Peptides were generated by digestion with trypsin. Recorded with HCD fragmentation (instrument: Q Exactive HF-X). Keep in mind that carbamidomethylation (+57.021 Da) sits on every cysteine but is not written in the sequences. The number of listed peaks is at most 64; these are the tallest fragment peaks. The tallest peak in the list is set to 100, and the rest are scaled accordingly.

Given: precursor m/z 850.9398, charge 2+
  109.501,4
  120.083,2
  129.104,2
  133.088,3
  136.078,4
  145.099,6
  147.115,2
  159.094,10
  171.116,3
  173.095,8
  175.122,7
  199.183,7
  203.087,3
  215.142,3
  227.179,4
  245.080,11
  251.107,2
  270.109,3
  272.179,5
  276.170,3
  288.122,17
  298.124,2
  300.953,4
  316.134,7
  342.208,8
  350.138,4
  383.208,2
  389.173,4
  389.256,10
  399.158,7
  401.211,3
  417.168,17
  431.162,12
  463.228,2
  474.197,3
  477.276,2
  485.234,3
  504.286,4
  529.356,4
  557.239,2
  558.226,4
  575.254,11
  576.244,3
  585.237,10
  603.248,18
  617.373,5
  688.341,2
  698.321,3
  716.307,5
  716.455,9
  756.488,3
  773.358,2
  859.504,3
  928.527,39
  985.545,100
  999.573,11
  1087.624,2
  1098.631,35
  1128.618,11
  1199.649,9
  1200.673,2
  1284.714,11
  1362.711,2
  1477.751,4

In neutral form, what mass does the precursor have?
1699.865 Da, obtained as 2 × (m/z − 1.00728).

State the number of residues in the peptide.
The peptide is 15 residues long.

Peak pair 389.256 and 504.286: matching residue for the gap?
The residue mass of aspartate (D) is 115.027, which matches the gap of 115.030.

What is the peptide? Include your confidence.
TADEWIGPDVLDLTR (99%)

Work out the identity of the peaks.
145.099: a2
159.094: W immonium
171.116: IG internal
173.095: b2
175.122: y1
215.142: LT internal
245.080: DE internal
270.109: b3-H2O
276.170: y2
288.122: b3
298.124: EW-H2O internal
316.134: EW internal
342.208: LDL internal
389.173: a4
389.256: y3
399.158: b4-H2O
417.168: b4
431.162: DEW internal
504.286: y4
575.254: a5
585.237: b5-H2O
603.248: b5
617.373: y5
698.321: b6-H2O
773.358: b7
928.527: y8
985.545: y9
1098.631: y10
1284.714: y11

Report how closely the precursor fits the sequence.
The calculated m/z comes out at 850.9281, for an error of +13.7 ppm.

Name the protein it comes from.
Coproporphyrin III ferrochelatase (hemH, A0A2X0R689, Brochothrix thermosphacta), residues 225 to 239.

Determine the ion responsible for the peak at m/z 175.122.
The peak at m/z 175.122 belongs to y1, i.e. the last residue (R), charge 1+.